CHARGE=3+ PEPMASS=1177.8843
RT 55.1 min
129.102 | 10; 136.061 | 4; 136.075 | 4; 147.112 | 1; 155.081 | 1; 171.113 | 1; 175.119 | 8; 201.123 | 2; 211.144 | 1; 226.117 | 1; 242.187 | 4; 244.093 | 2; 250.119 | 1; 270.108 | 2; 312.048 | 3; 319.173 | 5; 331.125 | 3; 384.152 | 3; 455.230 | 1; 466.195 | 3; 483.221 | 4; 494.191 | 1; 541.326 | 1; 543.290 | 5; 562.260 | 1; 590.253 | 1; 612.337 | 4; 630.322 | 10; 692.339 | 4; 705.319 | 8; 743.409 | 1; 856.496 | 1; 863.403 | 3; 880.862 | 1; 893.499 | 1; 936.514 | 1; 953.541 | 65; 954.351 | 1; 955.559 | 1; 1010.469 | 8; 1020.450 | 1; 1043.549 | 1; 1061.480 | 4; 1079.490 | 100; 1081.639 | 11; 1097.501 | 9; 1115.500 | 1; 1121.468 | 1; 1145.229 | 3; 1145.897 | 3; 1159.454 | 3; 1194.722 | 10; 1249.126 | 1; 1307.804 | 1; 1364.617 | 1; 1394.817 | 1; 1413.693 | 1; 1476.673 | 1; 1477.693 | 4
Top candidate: ISENYSDKS(+79.97)DVENADESSSSILKPLISPAAER
Posterior probability: 0.35
Also possible: ISENYSDKSDVENADES(+79.97)SSSILKPLISPAAER (confidence 0.20); ISENYSDKSDVENADESS(+79.97)SSILKPLISPAAER (confidence 0.15); ISENYSDKSDVENADESSS(+79.97)SILKPLISPAAER (confidence 0.15)
Too few site-determining ions to place the modification firmly.
Measured neutral mass: 3530.631 Da
Fragment matches (best match): {"136.075": "immonium Y", "175.119": "y1", "201.123": "b2", "331.125": "int(SEN)", "494.191": "int(SENY)", "541.326": "y10 2+", "543.290": "y5", "590.253": "b5-NH3", "630.322": "y6", "743.409": "y7", "856.496": "y8", "936.514": "y9-NH3", "953.541": "y9", "1081.639": "y10", "1121.468": "b10-H3PO4", "1145.229": "parent-H3PO4 3+", "1194.722": "y11", "1249.126": "y24-H3PO4 2+", "1307.804": "y12"}

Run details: Organism: Mus musculus. The study tests whether the Src inhibitor peptide TAT-Cx43266-283 acts against lung cancer brain metastasis, using cancer stem cells from the murine LLC lung cancer line in vitro and as intracranial implants in immunocompetent mice. Phosphoproteomics of cells or brain tumour tissue was used to find signalling pathways changed by the peptide. Experimental condition: extract: phosphopeptides (titanium dioxide enrichment). Digestion was done with trypsin. For these measurements the instrument was Q Exactive.